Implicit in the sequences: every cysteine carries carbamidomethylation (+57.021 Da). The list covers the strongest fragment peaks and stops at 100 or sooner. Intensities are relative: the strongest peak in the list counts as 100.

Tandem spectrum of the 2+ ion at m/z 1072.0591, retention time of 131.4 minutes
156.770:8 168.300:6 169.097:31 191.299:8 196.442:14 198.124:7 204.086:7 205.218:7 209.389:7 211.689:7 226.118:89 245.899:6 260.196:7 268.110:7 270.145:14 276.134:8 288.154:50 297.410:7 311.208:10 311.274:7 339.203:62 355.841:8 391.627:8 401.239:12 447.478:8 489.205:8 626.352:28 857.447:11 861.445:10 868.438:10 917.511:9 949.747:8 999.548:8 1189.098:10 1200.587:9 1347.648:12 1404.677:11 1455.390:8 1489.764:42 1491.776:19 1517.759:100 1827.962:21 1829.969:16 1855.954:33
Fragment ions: b14 (1517.76); int LPQ (339.20); y3 (288.15); a14 (1489.76); b17 (1855.95); y6 (626.35); a17 (1827.96); y3-H2O (270.15); y4 (401.24); b12 (1347.65); b8 (857.45); b13 (1404.68); b11 (1200.59)
Putative peptide: TTNRDGVLVDEFGLPQIPAT (confidence 0.90)
PTMs: none
Precursor mass error: +3.7 ppm
Intensity explained: 52%
Cleavages seen: 7 of 19
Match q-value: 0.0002
Protein: Charged multivesicular body protein 5 (CHMP5, A0A671TTD7)
Protein's organism: Sparus aurata
Observed mass: 2142.104 Da
Order taken from the database: T1-L8, V9-E11, P15-Q16, P18-T20

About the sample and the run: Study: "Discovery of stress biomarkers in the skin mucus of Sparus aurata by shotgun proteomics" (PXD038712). The biological source of the sample is Sparus aurata. Conditions of this sample: material: skin mucus; treatment: hypoxia. Proteins were proteolysed with trypsin. The instrument in this experiment was Q Exactive.